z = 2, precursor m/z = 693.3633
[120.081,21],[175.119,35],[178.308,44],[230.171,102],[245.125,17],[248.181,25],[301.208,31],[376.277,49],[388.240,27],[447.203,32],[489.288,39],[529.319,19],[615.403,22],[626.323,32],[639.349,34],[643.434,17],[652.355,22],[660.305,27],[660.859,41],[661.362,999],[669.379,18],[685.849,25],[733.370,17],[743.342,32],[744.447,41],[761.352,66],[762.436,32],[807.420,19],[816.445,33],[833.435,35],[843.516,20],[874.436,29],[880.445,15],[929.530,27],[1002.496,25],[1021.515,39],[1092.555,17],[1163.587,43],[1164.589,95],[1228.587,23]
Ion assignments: 175.119 [y1], 301.208 [b1], 388.240 [b2], 489.288 [b3], 733.370 [b5], 880.445 [b6], 245.125 [y2-NH3], 833.435 [y7-CH4SO], 1021.515 [y9-CH4SO], 669.379 [b5-CH4SO], 816.445 [b6-CH4SO], 929.530 [b7-CH4SO], 661.362 [precursor-CH4SO^2], 120.081 [immonium F], 230.171 [cleaved tag]
Best match: [+229.1629]-ASTPM[+15.9949]FLMSR
Reliability: 90%
Modified residues: a TMT 6/10/11-plex tag on the N-terminus and oxidation on M5
Formula: C57[13C]4H101N14[15N]O17S2
Calculated monoisotopic mass: 1384.7046 Da
Explained intensity: 64%
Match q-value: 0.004
Order not fixed by the main ion series: P4-M5, L7-S9

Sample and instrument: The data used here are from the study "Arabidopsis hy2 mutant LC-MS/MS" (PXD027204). Sample: Arabidopsis thaliana. The sample: strain: Col-4; material: seedlings; genotype: wild type; medium: half-strength Murashige and Skoog, 1% sucrose, agar; fraction: 5. Cleaved with trypsin. Acquisition details: instrument Orbitrap Fusion Lumos, fragmentation HCD.